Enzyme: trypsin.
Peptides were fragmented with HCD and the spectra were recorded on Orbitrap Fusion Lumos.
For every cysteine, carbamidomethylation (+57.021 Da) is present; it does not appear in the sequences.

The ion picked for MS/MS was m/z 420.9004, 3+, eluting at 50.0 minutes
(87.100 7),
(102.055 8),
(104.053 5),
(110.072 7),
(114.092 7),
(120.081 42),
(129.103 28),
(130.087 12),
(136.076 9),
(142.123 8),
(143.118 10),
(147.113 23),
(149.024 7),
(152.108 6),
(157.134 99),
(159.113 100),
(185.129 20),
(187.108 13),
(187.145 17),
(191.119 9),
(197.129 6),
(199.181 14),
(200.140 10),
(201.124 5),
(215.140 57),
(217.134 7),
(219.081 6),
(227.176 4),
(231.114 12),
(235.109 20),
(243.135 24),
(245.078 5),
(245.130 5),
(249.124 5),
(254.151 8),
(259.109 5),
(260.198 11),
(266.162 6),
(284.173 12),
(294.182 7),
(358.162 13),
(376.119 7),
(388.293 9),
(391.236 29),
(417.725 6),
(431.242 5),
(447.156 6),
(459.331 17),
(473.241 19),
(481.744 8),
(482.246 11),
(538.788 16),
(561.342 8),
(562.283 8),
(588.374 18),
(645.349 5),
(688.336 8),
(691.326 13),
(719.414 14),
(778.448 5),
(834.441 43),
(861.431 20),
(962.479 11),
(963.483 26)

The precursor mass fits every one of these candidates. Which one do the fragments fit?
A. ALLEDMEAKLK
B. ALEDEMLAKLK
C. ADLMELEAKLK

Selected: A, ALLEDMEAKLK.

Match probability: 0.99
Peak assignments: a(2) (157.134), y(7) (834.441), y(1)-H2O (129.103), y(8) (963.483), y(1) (147.113), b(2) (185.129), y(8)-H2O^2 (473.241), y(5) (588.374), y(4) (459.331), y(9)^2 (538.788), y(6) (719.414), LED internal (358.162), y(1)-NH3 (130.087), y(2) (260.198), y(8)^2 (482.246), y(3) (388.293), imm E (102.055), EDM internal (376.119), y(7)^2 (417.725), DMEA internal (447.156), imm M (104.053)